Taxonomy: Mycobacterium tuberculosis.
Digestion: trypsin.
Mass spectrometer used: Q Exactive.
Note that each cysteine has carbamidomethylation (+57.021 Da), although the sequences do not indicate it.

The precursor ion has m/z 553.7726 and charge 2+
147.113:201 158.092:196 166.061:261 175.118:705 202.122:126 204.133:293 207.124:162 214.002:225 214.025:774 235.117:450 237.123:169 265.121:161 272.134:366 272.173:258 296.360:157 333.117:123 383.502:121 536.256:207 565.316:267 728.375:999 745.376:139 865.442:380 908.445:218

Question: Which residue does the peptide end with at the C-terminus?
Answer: Arginine, R.

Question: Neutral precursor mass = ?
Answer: Applying (m/z − 1.00728) × 2 yields 1105.531 Da.

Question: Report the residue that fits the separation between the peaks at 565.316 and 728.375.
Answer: The difference is 163.059, which corresponds to tyrosine (Y), residue mass 163.063.

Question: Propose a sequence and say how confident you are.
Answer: GSPHYLNYR
Probability: 98%

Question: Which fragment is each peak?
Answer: {"y1-NH3": 158.092, "y1": 175.118, "y4": 565.316, "y5": 728.375, "y6": 865.442}

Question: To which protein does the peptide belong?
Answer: Putative monooxygenase Rv0793 (Rv0793, O86332), residues 69 to 77.

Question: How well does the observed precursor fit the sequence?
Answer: Since the calculated m/z is 553.7725, the error works out to +0.1 ppm.

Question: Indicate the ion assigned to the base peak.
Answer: m/z 728.375 is assigned as y5, that is, the last 5 residues (YLNYR), charge 1+.

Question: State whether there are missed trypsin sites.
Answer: No missed cleavages.